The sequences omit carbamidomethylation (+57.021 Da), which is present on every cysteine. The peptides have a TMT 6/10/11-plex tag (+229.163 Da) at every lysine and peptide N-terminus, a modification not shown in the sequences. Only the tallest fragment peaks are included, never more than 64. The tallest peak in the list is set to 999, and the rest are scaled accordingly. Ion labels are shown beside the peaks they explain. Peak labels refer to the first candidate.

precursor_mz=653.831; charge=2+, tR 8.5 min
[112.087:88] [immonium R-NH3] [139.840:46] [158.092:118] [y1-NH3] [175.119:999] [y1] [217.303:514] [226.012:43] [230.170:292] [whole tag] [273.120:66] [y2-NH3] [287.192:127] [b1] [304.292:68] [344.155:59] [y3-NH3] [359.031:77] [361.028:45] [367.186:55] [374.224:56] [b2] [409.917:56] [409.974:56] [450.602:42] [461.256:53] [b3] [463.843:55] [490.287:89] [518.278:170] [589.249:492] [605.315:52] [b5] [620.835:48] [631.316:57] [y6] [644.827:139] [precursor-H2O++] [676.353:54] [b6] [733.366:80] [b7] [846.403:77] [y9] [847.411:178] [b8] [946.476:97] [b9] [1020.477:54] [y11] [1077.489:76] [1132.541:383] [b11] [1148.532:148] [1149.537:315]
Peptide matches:
1. GSSSGAGNVADR | 99%
Mods: only the fixed ones
Molecular formula: C48[13C]4H88N17[15N]O21
Theoretical neutral mass: 1305.6476 Da
Intensity explained: 56%

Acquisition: The origin of the sample is Rattus norvegicus. Sample details: material: adenohypophysis; multiplexed conditions: negative control and GnRH (gonadorelin) treated. The protein sample was treated with trypsin for digestion. For these measurements the instrument was Q Exactive HF and fragmentation was done by HCD.